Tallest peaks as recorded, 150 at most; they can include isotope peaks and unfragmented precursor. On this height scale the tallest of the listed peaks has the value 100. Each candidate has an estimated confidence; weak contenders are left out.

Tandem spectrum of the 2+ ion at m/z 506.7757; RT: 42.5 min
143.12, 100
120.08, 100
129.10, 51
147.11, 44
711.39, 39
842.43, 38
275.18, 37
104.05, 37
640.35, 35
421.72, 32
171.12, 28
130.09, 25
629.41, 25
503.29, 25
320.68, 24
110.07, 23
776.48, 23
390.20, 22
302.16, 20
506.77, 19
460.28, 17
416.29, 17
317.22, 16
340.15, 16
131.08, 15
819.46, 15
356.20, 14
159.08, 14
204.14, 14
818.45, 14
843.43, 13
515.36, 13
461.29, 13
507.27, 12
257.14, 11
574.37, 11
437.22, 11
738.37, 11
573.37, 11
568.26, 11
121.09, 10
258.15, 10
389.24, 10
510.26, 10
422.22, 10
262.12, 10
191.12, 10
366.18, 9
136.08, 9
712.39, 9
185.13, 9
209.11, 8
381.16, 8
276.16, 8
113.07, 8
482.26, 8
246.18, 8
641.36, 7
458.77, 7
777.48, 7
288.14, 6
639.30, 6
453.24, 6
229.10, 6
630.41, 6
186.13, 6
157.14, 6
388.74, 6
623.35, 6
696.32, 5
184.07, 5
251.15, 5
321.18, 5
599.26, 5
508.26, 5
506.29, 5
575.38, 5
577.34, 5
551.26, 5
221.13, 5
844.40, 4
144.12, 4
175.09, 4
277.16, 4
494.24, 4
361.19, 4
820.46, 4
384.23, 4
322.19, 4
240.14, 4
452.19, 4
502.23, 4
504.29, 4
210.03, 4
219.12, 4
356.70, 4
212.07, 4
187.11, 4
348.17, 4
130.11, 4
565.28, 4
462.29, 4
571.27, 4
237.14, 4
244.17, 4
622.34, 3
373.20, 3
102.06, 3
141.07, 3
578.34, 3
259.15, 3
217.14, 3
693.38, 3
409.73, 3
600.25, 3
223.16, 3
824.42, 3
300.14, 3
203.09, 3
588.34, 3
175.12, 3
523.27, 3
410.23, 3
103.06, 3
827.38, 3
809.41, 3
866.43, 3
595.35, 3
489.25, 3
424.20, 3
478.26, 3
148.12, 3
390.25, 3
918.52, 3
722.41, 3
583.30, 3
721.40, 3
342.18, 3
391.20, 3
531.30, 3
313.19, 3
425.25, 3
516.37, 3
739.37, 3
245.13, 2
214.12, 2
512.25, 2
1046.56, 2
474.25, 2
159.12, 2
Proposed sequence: GIMAHIDAGK
Assignment confidence: confident, 99%
Other candidates: none found
Modified residues: none
Formula: C43H73N13O13S
Calculated monoisotopic mass: 1011.5172 Da
Bonds covered: 9 of 9
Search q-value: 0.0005
Precursor neutral mass: 1011.537 Da
Peptide ends: one end was not made by the enzyme
Order not fixed by the main ion series: none
Explained peaks:
ion	m/z
Imm-M	104.05
Imm-H	110.07
y1-H2O	129.10
y1-NH3	130.09
y1-H2O M+1	130.11
a2	143.12
a2 M+1	144.12
y1	147.11
y1 M+1	148.12
b2	171.12
int(MA-CO)	175.09
y2-H2O	186.13
y2-NH3	187.11
int(MA)	203.09
y2	204.14
int(AH)	209.11
int(IM-CO)	217.14
int(HI-CO)	223.16
int(IM)	245.13
int(HI)	251.15
y3-NH3	258.15
y3-NH3 M+1	259.15
y3	275.18
b3	302.16
y6^2	320.68
y6^2 M+1	321.18
int(AHI)	322.19
int(MAH)	340.15
y7^2	356.20
y7^2 M+1	356.70
int(HID)	366.18
b4	373.20
y4	390.20
y4 M+1	391.20
y8^2	421.72
y8^2 M+1	422.22
int(AHID)	437.22
y9^2	478.26
a5	482.26
y5	503.29
y5 M+1	504.29
parent^2	506.77
parent^2 M+1	507.27
b5	510.26
a6	595.35
y6-H2O	622.34
b6	623.35
y6	640.35
y6 M+1	641.36
y7-H2O	693.38
y7	711.39
y7 M+1	712.39
b7	738.37
b7 M+1	739.37
b8	809.41
y8-H2O	824.42
y8	842.43
y8 M+1	843.43
b9	866.43

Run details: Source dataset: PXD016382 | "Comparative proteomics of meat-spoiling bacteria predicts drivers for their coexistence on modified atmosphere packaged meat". Conditions of this sample: material: bacterial cells; medium: meat simulation medium; time: exponential growth phase. Enzymatic digestion was performed using trypsin. Data were collected with HCD fragmentation on Q Exactive HF-X.